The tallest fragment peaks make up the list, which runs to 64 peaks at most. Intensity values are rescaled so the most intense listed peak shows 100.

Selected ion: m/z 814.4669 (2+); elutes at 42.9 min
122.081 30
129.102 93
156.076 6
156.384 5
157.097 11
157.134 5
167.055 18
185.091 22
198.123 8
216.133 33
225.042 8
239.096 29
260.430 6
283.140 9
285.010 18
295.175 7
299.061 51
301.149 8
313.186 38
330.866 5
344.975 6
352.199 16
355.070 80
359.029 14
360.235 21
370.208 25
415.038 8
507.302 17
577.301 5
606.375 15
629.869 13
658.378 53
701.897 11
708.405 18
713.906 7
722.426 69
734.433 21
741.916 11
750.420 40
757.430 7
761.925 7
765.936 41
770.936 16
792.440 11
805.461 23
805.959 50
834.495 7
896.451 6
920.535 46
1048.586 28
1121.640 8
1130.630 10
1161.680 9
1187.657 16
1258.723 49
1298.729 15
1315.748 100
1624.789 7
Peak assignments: 129.102 [y1-H2O] | 157.097 [a2] | 185.091 [b2] | 198.123 [internal-SK-H2O] | 216.133 [internal-SK] | 295.175 [b3-H2O] | 313.186 [b3] | 352.199 [b4-H2O] | 360.235 [y3] | 370.208 [b4] | 507.302 [y4] | 606.375 [y5] | 629.869 [y11^2] | 658.378 [y12^2] | 708.405 [b7] | 713.906 [y13-NH3^2] | 722.426 [y13^2] | 734.433 [y6] | 757.430 [y14-NH3^2] | 765.936 [y14^2] | 805.461 [parent-H2O^2] | 805.959 [parent-NH3^2] | 920.535 [y8] | 1048.586 [y9] | 1121.640 [b11] | 1161.680 [y10] | 1258.723 [y11] | 1298.729 [y12-NH3] | 1315.748 [y12]
Best candidate: PSKGPLQSVQVFGRK
ID confidence: near certain, 99%
Lower-ranked matches: nothing close
Modifications: none; Share of listed intensity explained: 66%; Bonds covered: 11 of 14; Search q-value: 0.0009; Protein's organism: Homo sapiens; Stretches of unproven order: S8-V9, G13-K15

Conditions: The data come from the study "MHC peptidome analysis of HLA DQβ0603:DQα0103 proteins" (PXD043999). Biological source: Homo sapiens. HLA-DQ peptides eluted from purified protein, C18 cartridge cleanup (0.1% TFA wash, 50% acetonitrile elution), nanoLC C18 60 min gradient, Q Exactive data-dependent CID MS/MS, label free. The sample: material: EBV-transformed B cell line, HLA-DQ peptidome. Peptides analyzed as is, no protease digest. Which instrument and fragmentation? Q Exactive and HCD.